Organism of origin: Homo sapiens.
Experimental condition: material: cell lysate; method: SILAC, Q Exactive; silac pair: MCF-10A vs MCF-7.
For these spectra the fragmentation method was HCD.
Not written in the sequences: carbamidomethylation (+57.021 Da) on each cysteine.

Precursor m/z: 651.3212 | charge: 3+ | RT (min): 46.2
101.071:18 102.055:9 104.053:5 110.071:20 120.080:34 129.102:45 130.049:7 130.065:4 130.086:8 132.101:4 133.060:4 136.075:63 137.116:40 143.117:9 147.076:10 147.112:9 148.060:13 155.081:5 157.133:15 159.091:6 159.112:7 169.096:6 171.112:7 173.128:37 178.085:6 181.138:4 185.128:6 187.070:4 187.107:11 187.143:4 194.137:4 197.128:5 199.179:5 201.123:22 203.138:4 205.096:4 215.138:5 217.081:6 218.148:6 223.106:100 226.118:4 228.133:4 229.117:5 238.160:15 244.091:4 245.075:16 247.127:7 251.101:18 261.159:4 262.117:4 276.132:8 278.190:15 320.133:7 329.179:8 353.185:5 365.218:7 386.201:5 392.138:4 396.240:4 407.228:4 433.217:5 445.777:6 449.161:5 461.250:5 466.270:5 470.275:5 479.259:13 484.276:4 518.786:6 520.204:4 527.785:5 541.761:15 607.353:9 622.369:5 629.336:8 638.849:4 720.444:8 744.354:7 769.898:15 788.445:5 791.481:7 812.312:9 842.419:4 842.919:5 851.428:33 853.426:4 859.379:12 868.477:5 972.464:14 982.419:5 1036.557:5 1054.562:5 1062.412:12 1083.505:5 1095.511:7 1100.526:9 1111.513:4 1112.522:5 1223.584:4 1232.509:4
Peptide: SYYFDRDDVALKNFAK
Assignment confidence: near certain
Other possibilities: none close
Mods: none
Chemical formula: C90H130N22O27
Error: -3.0 ppm
Backbone bonds with an ion: 11 of 15
Protein match: Ferritin heavy chain (FTH1, P02794)
Organism: Homo sapiens
Order not fixed by the main ion series: S1-Y2, F4-D5, R6-D8
Assigned peaks:
immonium F 120.080
y1-H2O+ 129.102
y1-NH3+ 130.086
immonium Y 136.075
y1+ 147.112
y2-NH3+ 201.123
y2+ 218.148
a2+ 223.106
b2+ 251.101
y3+ 365.218
y7++ 396.240
y8++ 445.777
y4-H2O+ 461.250
y4+ 479.259
y5+ 607.353
y11++ 638.849
y13++ 769.898
y7+ 791.481
y14-H2O++ 842.419
y14-NH3++ 842.919
y14++ 851.428
b8+ 1062.412
b10+ 1232.509